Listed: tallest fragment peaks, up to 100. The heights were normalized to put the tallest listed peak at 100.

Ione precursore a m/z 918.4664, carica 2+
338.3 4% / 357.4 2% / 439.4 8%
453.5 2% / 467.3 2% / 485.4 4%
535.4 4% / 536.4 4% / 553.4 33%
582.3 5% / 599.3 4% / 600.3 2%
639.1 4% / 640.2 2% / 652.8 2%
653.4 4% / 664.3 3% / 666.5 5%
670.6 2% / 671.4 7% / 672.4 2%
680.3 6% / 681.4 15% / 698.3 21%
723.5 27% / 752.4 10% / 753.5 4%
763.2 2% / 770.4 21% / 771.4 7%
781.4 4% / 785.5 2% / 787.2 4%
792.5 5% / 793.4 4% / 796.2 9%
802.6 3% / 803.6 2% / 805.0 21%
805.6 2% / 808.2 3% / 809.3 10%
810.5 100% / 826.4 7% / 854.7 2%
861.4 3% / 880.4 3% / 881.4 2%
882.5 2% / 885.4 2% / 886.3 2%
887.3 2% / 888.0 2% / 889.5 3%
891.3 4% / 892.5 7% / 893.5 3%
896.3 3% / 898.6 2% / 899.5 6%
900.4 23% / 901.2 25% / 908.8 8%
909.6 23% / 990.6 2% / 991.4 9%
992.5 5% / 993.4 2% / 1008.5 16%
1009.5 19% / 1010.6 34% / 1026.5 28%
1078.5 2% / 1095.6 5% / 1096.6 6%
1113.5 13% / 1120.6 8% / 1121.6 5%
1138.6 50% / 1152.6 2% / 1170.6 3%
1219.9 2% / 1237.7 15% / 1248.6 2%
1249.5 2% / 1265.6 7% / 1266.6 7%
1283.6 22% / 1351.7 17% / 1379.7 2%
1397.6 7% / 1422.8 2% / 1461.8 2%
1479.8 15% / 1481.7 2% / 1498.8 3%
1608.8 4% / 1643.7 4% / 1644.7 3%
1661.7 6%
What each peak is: 810.5 = y7, 1138.6 = y10, 1010.6 = y9, 553.4 = y4, 1026.5 = b10, 723.5 = y6, 1283.6 = b13, 698.3 = b7, 805.0 = y15++, 1009.5 = b10-NH3, 1351.7 = y12, 1008.5 = b10-H2O, 1479.8 = y14, 681.4 = b7-NH3, 1237.7 = y11, 1113.5 = b11, 796.2 = y15-H2O++, 439.4 = y3, 1120.6 = y10-H2O, 892.5 = y8-NH3, 826.4 = b8, 1265.6 = b13-H2O, 899.5 = a9, 680.3 = b7-H2O, 1096.6 = b11-NH3, 1095.6 = b11-H2O, 666.5 = y5, 792.5 = y7-H2O, 582.3 = b6-NH3, 338.3 = y2, 485.4 = b5, 1608.8 = y15, 599.3 = b6, 893.5 = y8-NH3 isotope, 1498.8 = b15, 1170.6 = b12, 1379.7 = b14-H2O, 1422.8 = y13, 467.3 = b5-H2O, 1481.7 = b15-NH3, 1461.8 = y14-H2O
Peptide call: NIEGANVQTVSGLNTYR
Confidence in the match: 0.99
Mods: none | Monoisotopic mass: 1834.9173 Da | Error: +0.5 ppm | Intensity explained: 67% | Backbone bonds with an ion: 13 of 16 | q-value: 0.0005 | Source protein: Large ribosomal subunit protein uL4 (rplD, Q8A477) | Position in protein: 170-186 | Taxon: Bacteroides thetaiotaomicron | Neutral mass: 1834.918 Da | Stretches of unproven order: N1-I2, T9-V10, Y16-R17

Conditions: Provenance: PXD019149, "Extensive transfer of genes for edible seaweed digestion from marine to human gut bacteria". The sample comes from Bacteroides thetaiotaomicron. Sample conditions: strain: 3731. The protease used was trypsin. The fragmentation method was CID, and the measurements were made on LTQ Orbitrap Classic. Fragment masses are of low resolution, good to about 0.5 m/z.